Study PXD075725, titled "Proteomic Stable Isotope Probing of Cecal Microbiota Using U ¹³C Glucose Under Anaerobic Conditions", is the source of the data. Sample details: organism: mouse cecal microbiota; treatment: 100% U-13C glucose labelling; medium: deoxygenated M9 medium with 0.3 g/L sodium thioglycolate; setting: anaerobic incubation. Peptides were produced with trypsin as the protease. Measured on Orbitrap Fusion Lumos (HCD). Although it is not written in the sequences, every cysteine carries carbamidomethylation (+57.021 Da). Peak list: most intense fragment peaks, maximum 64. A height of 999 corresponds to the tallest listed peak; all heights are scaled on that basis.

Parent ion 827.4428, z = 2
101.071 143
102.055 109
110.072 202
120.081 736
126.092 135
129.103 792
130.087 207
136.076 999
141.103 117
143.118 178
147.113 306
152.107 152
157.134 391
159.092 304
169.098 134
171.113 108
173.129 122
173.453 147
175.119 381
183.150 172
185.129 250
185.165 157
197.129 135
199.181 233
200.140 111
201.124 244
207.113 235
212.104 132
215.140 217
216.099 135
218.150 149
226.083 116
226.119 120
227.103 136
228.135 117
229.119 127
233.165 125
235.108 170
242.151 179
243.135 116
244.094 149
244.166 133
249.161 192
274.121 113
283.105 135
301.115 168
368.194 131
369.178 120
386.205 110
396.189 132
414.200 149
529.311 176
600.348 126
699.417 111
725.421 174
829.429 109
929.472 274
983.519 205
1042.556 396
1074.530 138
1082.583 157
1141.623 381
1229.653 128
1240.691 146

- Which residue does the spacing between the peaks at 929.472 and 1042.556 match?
  The residue matching the gap of 113.084 is leucine or isoleucine (L/I), residue mass 113.084.

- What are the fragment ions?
  1042.556 = y10; 175.119 = y1; 1141.623 = y11; 929.472 = y9; 529.311 = y5; 725.421 = b7; 301.115 = b3; 414.200 = b4; 244.094 = b2; 1240.691 = y12; 283.105 = b3-H2O; 216.099 = a2; 396.189 = b4-H2O; 600.348 = y6; 226.083 = b2-H2O; 699.417 = y7; 386.205 = a4; 102.055 = a1

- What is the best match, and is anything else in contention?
  ENGLVVLDDVAPVSAR
Certainty: firm, 99%

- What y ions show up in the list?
  y1, y5, y6, y7, y9, y10, y11 and y12.

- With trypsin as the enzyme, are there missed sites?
  Zero missed sites.